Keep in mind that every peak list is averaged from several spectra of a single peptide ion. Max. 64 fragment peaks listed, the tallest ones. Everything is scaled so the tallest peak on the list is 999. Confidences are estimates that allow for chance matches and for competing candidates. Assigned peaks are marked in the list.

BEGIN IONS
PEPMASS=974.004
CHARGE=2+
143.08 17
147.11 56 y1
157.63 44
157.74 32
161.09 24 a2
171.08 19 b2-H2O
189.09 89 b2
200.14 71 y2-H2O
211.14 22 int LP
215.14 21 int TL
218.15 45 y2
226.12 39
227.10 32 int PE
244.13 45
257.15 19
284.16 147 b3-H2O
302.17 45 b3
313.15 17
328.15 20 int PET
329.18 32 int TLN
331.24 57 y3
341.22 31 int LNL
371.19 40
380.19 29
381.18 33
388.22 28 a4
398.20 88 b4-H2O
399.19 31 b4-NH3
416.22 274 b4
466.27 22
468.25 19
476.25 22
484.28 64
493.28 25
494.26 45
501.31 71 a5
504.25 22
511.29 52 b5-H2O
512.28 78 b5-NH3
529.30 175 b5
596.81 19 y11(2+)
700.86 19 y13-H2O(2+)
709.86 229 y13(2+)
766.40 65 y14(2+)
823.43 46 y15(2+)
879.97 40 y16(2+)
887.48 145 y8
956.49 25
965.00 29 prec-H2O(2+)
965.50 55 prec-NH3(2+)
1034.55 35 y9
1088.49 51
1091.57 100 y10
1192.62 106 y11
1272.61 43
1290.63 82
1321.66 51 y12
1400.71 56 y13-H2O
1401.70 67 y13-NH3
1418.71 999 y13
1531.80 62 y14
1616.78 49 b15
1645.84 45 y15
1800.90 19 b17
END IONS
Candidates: {"STLNLPETGFPMRGDLAK": "almost certain"}
Molecular formula: C85H139N23O27S; Explained intensity: 84%; Protein: Isoleucine--tRNA ligase (ileS, P00956); Species: Escherichia coli; Residues whose order the peaks leave open: S1-T2, P11-D15

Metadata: The material is from Escherichia coli. Acquired with HCD fragmentation.